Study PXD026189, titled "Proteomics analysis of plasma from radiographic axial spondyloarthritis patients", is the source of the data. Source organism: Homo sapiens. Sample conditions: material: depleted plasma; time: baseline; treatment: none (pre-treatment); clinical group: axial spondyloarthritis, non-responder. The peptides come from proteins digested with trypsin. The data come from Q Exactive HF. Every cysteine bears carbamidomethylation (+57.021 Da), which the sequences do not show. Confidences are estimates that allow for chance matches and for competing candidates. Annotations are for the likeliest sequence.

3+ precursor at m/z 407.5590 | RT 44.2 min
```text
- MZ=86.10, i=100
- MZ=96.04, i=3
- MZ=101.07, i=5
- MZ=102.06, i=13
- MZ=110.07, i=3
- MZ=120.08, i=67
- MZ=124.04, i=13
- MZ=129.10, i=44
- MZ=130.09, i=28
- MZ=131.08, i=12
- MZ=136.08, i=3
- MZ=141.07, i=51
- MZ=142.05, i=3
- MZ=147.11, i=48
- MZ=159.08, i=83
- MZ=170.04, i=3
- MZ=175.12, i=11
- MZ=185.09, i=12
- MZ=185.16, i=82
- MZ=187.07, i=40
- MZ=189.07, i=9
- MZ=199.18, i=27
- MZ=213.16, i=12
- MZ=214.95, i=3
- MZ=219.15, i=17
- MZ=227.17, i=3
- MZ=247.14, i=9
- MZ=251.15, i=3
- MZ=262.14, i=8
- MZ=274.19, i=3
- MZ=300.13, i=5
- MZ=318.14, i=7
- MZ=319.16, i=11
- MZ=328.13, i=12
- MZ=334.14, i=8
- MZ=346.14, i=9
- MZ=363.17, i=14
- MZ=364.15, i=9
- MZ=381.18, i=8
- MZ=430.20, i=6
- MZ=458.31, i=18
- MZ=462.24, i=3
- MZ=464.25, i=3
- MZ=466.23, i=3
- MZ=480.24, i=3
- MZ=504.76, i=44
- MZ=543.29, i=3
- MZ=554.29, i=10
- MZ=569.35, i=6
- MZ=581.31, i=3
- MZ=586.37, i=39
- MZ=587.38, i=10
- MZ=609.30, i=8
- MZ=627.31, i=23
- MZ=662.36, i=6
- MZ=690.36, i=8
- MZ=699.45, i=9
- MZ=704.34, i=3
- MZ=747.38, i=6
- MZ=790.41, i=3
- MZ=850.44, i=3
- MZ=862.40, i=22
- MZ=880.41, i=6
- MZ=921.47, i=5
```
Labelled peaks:
147.11: y1 +K
262.14: y2 +D
319.16: y3 +G
466.23: y4 +F
850.44: y7 +N(+0.98)RL
504.76: y9^2 +SA
554.29: y10^2 +V
213.16: b2 +LV
129.10: y1-H2O
130.09: y1-NH3
185.16: a2
430.20: int SAN(+0.98)R
86.10: immonium L/I
120.08: immonium F
Candidate peptides:
- LVSAN(+0.98)RLFGDK (fairly confident, 95%)
Mods: deamidation on N5 | Monoisotopic mass: 1219.6561 Da | Intensity explained: 44% | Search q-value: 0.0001 | From protein: Antithrombin-III (SERPINC1, P01008) | Position in protein: 172-182 | Protein's organism: Homo sapiens | Order taken from the database: S3-A4, N5-L7